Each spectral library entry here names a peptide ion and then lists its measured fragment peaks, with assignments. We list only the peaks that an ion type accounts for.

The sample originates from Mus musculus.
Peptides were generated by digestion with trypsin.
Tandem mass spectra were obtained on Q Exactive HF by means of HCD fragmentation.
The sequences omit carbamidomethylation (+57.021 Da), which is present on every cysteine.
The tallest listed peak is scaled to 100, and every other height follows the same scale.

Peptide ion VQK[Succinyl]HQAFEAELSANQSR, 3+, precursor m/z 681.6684
101.071	12	imm Q
102.055	17	imm E
110.071	20	imm H
120.081	41	imm F
173.092	6	int. EA-CO
175.119	17	y1
183.076	5	int. EA-H2O
201.087	20	int. EA
201.123	7	int. LS
211.107	6	b2-NH3
228.134	10	b2
262.151	10	y2
266.123	4	int. HQ
277.117	9	int. FE
348.155	6	int. AFE
390.208	6	y3
456.241	16	b3
487.224	5	y4-NH3
504.252	23	y4
534.758	9	b8^2
570.276	7	b9^2
575.289	36	y5
593.301	6	b4
644.310	5	y6-H2O
645.297	7	y6-NH3
662.321	100	y6
721.362	8	b5
758.373	5	y7-NH3
775.407	39	y7
792.395	14	b6
904.447	16	y8
939.469	8	b7
975.480	14	y9
1068.501	6	b8
1139.537	5	b9
1268.579	7	b10
Confidence: 99%

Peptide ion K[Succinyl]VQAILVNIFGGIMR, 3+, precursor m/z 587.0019
101.071	5	imm Q
120.081	40	imm F
158.093	6	y1-NH3
175.119	26	y1
200.140	24	int. VQ-CO
201.123	14	a1
214.118	21	int. VN
228.133	12	int. VQ
289.131	10	y2-NH3
300.190	15	a2
306.162	6	y2
313.187	5	int. QAI
327.202	7	int. LVN
328.187	15	b2
375.203	5	int. NIF
456.246	14	b3
476.263	15	y4
527.282	32	b4
533.285	86	y5
640.366	34	b5
663.319	5	y6-NH3
680.354	100	y6
735.443	8	b6-H2O
753.448	35	b6
793.435	17	y7
852.510	6	b7
907.490	23	y8
Confidence: 99%